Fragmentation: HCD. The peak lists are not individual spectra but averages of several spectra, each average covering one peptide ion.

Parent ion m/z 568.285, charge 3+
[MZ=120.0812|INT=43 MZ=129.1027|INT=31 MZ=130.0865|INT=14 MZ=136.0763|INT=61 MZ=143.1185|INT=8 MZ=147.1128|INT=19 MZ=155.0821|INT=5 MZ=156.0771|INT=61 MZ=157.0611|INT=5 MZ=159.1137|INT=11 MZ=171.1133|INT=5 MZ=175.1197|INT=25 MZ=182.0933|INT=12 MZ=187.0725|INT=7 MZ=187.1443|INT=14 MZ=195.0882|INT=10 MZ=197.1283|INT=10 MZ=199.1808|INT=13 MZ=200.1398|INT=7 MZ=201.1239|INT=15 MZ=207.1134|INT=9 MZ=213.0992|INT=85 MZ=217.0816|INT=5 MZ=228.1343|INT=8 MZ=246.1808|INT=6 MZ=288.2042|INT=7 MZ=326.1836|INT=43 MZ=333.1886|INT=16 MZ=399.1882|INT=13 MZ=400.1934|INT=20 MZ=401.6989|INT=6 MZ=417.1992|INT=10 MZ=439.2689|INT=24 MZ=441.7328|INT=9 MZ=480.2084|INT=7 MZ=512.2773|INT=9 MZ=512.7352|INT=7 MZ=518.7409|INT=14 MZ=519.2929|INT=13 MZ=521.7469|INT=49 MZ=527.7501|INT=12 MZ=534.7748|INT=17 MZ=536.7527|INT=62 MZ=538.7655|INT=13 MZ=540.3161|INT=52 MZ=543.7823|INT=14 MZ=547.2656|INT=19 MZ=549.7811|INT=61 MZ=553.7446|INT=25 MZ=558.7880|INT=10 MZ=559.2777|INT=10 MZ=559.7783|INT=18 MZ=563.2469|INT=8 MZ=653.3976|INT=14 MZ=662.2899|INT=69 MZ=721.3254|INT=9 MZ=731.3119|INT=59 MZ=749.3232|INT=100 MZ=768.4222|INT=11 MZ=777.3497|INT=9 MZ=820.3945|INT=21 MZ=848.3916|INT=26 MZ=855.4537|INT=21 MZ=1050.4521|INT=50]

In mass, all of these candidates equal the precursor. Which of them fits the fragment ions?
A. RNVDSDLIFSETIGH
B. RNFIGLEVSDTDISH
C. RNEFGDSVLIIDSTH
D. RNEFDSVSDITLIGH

Pick D, RNEFDSVSDITLIGH. How many b and y ions does each candidate match? 4 for A, 2 for B, 4 for C and 15 for D.

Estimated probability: 0.99
Peak annotations: F immonium at 120.0812, b2^2 at 136.0763, int. IG-CO at 143.1185, y1 at 156.0771, int. IG at 171.1133, y2-H2O at 195.0882, y2 at 213.0992, y3 at 326.1836, b3 at 400.1934, int. SDIT at 417.1992, y4 at 439.2689, y10-H2O^2 at 512.2773, y5 at 540.3161, b4 at 547.2656, y6 at 653.3976, b5 at 662.2899, a6 at 721.3254, b6-H2O at 731.3119, b6 at 749.3232, y7 at 768.4222, a7 at 820.3945, b7 at 848.3916, y8 at 855.4537, b9 at 1050.4521